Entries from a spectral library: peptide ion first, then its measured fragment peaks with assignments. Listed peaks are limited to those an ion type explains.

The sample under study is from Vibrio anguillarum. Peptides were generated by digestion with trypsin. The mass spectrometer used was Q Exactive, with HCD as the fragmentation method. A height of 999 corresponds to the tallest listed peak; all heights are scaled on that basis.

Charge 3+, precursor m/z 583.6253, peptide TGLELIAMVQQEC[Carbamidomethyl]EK
129.102	999	y1-18
130.087	308	y1-17
133.043	166	imm C(cam)
147.113	333	y1
159.077	218	b2
258.145	226	y2-18
272.161	115	b3
300.155	130	internal-GLE
401.203	204	b4
436.186	398	y3
514.287	164	b5
565.232	195	y4
676.262	171	y5-17
693.288	226	y5
803.334	118	y6-18
804.320	234	y6-17
Confidence: 99%

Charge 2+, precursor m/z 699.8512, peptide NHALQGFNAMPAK
101.072	45	imm Q
104.053	216	imm M
110.072	800	imm H
120.081	266	imm F
129.102	686	y1-18
130.086	398	y1-17
141.102	178	internal-PA-28
147.113	747	y1
169.097	254	internal-PA
201.124	39	y2-17
205.098	40	internal-GF
209.103	56	internal-HA
218.150	215	y2
224.114	129	a2
235.083	714	b2-17
252.109	999	b2
297.191	43	y3-18
305.136	50	b3-18
306.120	235	b3-17
315.203	768	y3
323.146	382	b3
446.244	102	y4
Confidence: 99%